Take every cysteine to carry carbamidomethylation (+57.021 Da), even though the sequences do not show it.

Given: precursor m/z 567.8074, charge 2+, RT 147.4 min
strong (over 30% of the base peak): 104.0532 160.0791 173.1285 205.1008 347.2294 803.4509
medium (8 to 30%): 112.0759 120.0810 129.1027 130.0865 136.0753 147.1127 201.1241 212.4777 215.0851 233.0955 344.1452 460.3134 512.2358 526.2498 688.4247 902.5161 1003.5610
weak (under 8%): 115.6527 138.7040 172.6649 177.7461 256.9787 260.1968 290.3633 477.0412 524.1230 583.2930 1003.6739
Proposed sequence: MTVDDLLSLK (near certain, 99%)
Mods: none; Formula: C49H87N11O17S; Error: +0.0 ppm; Intensity explained: 60%; Bond coverage: 8 of 9; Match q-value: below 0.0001; From protein: Liprin-beta-1 (PPFIBP1, Q86W92); Residues: 753-762; Taxon: Homo sapiens; Precursor neutral mass: 1133.600 Da; Peptide ends: one end was not made by the enzyme
Annotation:
147.1127: y1 +K
260.1968: y2 +L
347.2294: y3 +S
460.3134: y4 +L
688.4247: y6 +DL
803.4509: y7 +D
902.5161: y8 +V
1003.5610: y9 +T
233.0955: b2 +MT
129.1027: y1-H2O
130.0865: y1-NH3
215.0851: b2-H2O
205.1008: a2
173.1285: TV-CO internal
201.1241: TV internal
344.1452: DDL internal
104.0532: Imm-M

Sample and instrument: Sampled organism(s): Homo sapiens. Sample details: material: brain microvessels; extract: tryptic peptides (FASP). Digestion: trypsin. Which instrument and fragmentation? Q Exactive HF and HCD.